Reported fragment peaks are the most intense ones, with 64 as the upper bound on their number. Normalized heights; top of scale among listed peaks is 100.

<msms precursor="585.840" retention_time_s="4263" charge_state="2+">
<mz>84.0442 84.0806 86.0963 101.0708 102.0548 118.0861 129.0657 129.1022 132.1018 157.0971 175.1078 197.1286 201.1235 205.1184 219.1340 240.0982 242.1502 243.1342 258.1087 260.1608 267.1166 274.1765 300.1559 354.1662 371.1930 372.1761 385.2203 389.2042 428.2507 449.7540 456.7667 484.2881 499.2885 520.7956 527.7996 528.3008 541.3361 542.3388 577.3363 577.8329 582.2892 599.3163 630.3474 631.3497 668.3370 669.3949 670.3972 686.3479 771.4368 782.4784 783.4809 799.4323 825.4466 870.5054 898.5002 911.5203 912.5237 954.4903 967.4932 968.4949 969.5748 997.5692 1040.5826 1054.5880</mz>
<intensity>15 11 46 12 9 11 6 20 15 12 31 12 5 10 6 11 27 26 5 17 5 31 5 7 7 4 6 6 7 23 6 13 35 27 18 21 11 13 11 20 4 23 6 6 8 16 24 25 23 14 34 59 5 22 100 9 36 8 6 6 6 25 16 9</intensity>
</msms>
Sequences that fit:
- KLADIQIEQL (very high)
Modifications: none
Chemical formula: C52H91N13O17
Explained intensity: 24%
Bond coverage: 6 of 9
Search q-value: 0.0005
Protein's organism: Homo sapiens
Observed mass: 1169.665 Da
Order taken from the database: K1-D4
Peak identities: imm. E-H2O (84.0442), imm. K-NH3 (84.0806), imm. L/I (86.0963), imm. Q (101.0708), imm. E (102.0548), y1 (132.1018), y2-H2O (242.1502), y2-NH3 (243.1342), y2 (260.1608), y3-H2O (371.1930), y3-NH3 (372.1761), y3 (389.2042), b4 (428.2507), b5 (541.3361), y5 (630.3474), b6 (669.3949), b7 (782.4784), b8 (911.5203)

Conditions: Source organism: Homo sapiens. Sample details: run type: fraction series; strain: SK-N-MC expressing HLA-A*02:01; material: cells; health: Ewing sarcoma; treatment: interferon gamma; dose: 100 IU/mL; time: 24 h; extract: HLA class I peptides (bb7.2 immunoprecipitation); fraction: 2. No protease was used to prepare these peptides. Spectra were recorded on Orbitrap Fusion using HCD fragmentation.